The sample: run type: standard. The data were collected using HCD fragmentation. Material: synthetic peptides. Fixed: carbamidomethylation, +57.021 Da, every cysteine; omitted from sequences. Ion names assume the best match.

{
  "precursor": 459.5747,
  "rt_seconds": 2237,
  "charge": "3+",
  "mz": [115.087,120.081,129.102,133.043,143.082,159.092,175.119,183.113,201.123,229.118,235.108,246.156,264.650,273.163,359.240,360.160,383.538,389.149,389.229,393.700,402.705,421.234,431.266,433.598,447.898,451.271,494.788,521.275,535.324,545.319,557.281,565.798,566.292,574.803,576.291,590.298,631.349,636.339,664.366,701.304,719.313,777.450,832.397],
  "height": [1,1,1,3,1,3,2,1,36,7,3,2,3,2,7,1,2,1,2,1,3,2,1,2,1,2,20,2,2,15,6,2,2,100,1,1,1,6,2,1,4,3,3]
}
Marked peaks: y1 +R = 175.119, y2 +A = 246.156, y3 +L = 359.240, y4 +W = 545.319, y4^2 = 273.163, y7^2 +RSI = 451.271, y8^2 +S = 494.788, y9^2 +C = 574.803, y9^3 = 383.538, y10^2 +L = 631.349, y10^3 = 421.234, b2 +DL = 229.118, b3 +C = 389.149, b6 +SRS = 719.313, b6^2 = 360.160, b7 +I = 832.397, y4-17^2 = 264.650, y9-18^2 = 565.798, b6-18 = 701.304, b9-18^2 = 557.281, a2 = 201.123, immonium C(cam) = 133.043, immonium W = 159.092
First choice: DLCSRSIWLAR
Confidence: almost certain
Theoretical neutral mass: 1375.7031 Da
Error: -0.6 ppm
Share of listed intensity explained: 85%
Bond coverage: 9 of 10
Residues the ladder does not order: R5-S6